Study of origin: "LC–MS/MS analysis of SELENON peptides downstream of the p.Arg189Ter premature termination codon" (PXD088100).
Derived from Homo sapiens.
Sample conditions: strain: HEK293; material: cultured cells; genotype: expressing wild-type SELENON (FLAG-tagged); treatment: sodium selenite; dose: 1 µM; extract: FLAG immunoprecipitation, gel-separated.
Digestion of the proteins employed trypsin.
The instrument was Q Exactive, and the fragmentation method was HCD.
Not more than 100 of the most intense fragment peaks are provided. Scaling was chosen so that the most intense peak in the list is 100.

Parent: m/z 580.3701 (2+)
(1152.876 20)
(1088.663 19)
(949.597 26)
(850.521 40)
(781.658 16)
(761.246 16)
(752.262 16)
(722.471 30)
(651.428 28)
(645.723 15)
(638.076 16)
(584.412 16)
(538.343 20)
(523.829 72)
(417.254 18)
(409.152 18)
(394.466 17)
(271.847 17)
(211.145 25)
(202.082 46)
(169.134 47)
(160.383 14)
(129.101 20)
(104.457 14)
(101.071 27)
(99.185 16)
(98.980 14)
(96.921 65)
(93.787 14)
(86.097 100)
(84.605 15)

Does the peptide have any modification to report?
No, none.

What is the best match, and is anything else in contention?
1) IPVQALLHLR (prob. 99%)

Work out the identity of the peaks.
imm. L/I	86.10
imm. Q	101.07
b2	211.15
y7-NH3++	417.25
y9++	523.83
y4	538.34
y5	651.43
y6	722.47
y7	850.52
y8	949.60